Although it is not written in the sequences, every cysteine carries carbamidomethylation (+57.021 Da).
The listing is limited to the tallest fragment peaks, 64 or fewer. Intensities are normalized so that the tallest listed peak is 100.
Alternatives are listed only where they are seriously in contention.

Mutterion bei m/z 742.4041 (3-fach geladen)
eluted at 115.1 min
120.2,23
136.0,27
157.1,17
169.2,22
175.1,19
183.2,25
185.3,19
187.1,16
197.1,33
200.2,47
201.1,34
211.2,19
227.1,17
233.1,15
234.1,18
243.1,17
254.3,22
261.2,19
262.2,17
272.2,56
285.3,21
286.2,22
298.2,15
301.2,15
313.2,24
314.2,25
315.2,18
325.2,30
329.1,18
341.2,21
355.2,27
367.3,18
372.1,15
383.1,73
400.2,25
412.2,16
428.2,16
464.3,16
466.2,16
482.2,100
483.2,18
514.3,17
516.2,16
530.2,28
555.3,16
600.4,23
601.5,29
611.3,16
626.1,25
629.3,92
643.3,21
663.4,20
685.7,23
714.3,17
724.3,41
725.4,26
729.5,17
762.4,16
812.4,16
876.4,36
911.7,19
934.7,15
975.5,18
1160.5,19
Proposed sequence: [Delta:H(2)C(2)]-VAGEVFILPLNAVM[Oxidation]ESLQPR
Confidence: highly likely, 85%
Calculated mass: 2224.1926 Da; Precursor error: -0.9 ppm; Bonds covered: 12 of 19; Observed mass: 2224.190 Da; Residues the ladder does not order: V1-A2, G3-E4, I7-L10, N11-A12, S16-L17
Annotation:
120.2,23 [immonium F]
136.0,27 [unknown]
157.1,17 [y1-H2O]
169.2,22 [a2]
175.1,19 [y1]
183.2,25 [unknown]
185.3,19 [unknown]
187.1,16 [unknown]
197.1,33 [b2]
200.2,47 [unknown]
201.1,34 [unknown]
211.2,19 [unknown]
227.1,17 [unknown]
233.1,15 [unknown]
234.1,18 [unknown]
243.1,17 [unknown]
254.3,22 [unknown]
261.2,19 [unknown]
262.2,17 [unknown]
272.2,56 [y2]
285.3,21 [unknown]
286.2,22 [unknown]
298.2,15 [unknown]
301.2,15 [unknown]
313.2,24 [unknown]
314.2,25 [unknown]
315.2,18 [unknown]
325.2,30 [unknown]
329.1,18 [unknown]
341.2,21 [unknown]
355.2,27 [a4]
367.3,18 [unknown]
372.1,15 [unknown]
383.1,73 [b4]
400.2,25 [y3]
412.2,16 [unknown]
428.2,16 [unknown]
464.3,16 [b5-H2O]
466.2,16 [unknown]
482.2,100 [b5]
483.2,18 [b5 13C]
514.3,17 [unknown]
516.2,16 [unknown]
530.2,28 [unknown]
555.3,16 [unknown]
600.4,23 [y5]
601.5,29 [unknown]
611.3,16 [b6-H2O]
626.1,25 [b12²⁺]
629.3,92 [b6]
643.3,21 [unknown]
663.4,20 [unknown]
685.7,23 [unknown]
714.3,17 [unknown]
724.3,41 [b7-H2O]
725.4,26 [unknown]
729.5,17 [y6]
762.4,16 [unknown]
812.4,16 [unknown]
876.4,36 [y7]
911.7,19 [unknown]
934.7,15 [unknown]
975.5,18 [y8]
1160.5,19 [y10]

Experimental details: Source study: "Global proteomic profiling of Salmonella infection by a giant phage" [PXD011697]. The specimen is from Salmonella phage SPN3US. Sample details: material: cells; medium: M9CA medium with glucose. Peptides were generated by digestion with trypsin. Which instrument? Orbitrap Fusion Lumos. The fragment scans are low resolution (about ±0.5 m/z).